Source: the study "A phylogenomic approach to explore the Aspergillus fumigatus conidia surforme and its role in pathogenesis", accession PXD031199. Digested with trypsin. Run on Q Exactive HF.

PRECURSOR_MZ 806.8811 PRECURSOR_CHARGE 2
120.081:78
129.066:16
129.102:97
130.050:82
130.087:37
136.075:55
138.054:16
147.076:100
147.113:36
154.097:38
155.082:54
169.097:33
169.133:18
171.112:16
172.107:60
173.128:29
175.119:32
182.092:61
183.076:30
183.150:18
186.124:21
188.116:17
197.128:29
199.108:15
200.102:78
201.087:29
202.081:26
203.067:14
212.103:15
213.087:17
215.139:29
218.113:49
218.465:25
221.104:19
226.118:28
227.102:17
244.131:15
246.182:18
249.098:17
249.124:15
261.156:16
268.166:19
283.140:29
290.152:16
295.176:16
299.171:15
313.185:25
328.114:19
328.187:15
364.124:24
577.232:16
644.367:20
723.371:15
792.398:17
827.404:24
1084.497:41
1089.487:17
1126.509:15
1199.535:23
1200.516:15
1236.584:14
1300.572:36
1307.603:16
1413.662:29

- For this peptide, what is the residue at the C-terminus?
  The residue is glutamine (Q).

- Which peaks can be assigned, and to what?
  y1 +Q: 147.076
y2 +A: 218.113
y7: 792.398
y9 +YE: 1084.497
y10 +D: 1199.535
y11 +T: 1300.572
y12 +I: 1413.662
b2 +QA: 200.102
b3 +I: 313.185
y1-H2O: 129.066
y1-NH3: 130.050
y2-NH3: 201.087
b2-H2O: 182.092
b2-NH3: 183.076
b3-H2O: 295.176
b9-NH3: 1089.487
a2: 172.107
internal IT-H2O: 197.128
internal IT: 215.139
internal FAA: 290.152
Imm-F: 120.081
Imm-Y: 136.075

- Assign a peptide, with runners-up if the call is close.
  QAITDYEREFAAAQ 99%

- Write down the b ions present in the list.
  b2 and b3.

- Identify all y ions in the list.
  y1, y2, y7, y9, y10, y11 and y12.

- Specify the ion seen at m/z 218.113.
  The peak at m/z 218.113 is y2: the last 2 residues (AQ), charge 1+.

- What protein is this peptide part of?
  Ribose 5-phosphate isomerase (Aud_001066, A0A8H3NEL4, Aspergillus udagawae), residues 149 to 162; the same sequence is also encoded elsewhere (other genes: 2).